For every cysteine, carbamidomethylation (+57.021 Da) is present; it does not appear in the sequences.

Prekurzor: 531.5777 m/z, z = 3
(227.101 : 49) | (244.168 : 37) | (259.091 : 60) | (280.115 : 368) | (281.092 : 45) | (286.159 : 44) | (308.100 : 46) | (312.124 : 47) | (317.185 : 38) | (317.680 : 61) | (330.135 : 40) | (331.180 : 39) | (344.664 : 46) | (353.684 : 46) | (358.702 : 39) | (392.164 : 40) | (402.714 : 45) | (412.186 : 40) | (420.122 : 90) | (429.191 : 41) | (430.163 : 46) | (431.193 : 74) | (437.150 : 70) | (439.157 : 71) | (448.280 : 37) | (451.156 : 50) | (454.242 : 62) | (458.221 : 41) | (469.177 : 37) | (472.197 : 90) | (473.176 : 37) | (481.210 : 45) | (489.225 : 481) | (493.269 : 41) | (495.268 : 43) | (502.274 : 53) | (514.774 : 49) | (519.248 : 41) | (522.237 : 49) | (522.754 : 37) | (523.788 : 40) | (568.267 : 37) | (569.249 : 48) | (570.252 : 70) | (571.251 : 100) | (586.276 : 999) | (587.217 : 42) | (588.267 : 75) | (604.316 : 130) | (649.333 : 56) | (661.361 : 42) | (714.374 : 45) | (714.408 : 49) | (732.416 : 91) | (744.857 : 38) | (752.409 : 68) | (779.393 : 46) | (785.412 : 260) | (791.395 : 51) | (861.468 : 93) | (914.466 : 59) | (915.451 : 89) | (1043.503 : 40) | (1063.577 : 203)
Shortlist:
1) CFELEEAKPPGCR: 99%
Molecular formula: C67H105N19O22S2
Calculated monoisotopic mass: 1591.7123 Da
Precursor error: -0.6 ppm
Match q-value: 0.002
Stretches of unproven order: C1-E3, G11-R13
Interpreted peaks:
ion	m/z
y3 +GCR	392.16
y4 +P	489.23
y5 +P	586.28
y6 +K	714.37
y7 +A	785.41
y8 +E	914.47
y9 +E	1043.50
b3 +CFE	437.15
y4-NH3	472.20
y5-NH3	569.25
a2	280.12
internal EE	259.09
internal FELE	519.25

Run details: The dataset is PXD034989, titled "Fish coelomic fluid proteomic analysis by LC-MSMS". Protein cleavage by trypsin. The mass spectrometer used for acquisition was timsTOF Pro.